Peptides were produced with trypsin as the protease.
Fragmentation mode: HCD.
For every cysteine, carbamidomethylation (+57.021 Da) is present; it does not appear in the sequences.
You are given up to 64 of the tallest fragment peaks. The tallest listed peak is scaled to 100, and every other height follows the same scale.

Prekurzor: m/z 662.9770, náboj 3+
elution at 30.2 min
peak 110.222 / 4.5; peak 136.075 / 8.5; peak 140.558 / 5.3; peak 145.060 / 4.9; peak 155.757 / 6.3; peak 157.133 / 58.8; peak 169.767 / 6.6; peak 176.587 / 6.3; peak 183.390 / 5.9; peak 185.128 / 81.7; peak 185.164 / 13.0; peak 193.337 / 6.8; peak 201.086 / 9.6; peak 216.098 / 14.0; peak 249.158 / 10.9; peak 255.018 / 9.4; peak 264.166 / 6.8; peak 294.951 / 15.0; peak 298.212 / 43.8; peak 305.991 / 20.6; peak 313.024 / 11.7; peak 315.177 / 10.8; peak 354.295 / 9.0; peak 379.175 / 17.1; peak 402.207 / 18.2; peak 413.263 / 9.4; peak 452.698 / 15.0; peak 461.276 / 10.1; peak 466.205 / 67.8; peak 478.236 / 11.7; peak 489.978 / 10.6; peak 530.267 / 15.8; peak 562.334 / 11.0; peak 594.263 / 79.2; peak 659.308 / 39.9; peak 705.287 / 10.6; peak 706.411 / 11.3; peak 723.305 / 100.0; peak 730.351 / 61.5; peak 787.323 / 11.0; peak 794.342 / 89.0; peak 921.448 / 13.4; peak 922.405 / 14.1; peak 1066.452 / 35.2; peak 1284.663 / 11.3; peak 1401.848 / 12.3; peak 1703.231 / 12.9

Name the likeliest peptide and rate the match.
ALIYNSSTAGSQAEQSGM[+15.9949]R
Confidence in the match: firm

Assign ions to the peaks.
136.075	imm(Y)
145.060	int. GS
157.133	a2
185.128	b2
201.086	int. AE
216.098	int. SQ
298.212	b3
315.177	y3-CH4SO
379.175	y3
402.207	y4-CH4SO
452.698	y8-H2O^2+
461.276	b4
466.205	y4
530.267	y5-CH4SO
594.263	y5
659.308	y6-CH4SO
705.287	y6-H2O
723.305	y6
794.342	y7
922.405	y8
1066.452	y10

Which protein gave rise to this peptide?
Pleckstrin homology domain-containing family A member 7 (PLEKHA7, Q6IQ23), residues 240 to 258.

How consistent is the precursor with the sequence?
The m/z calculates to 662.9777, so the error is -1.1 ppm.

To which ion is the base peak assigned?
At m/z 723.305 the ion is y6, which denotes the last 6 residues (EQSGMR), charge 1+.

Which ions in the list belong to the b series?
b2, b3 and b4.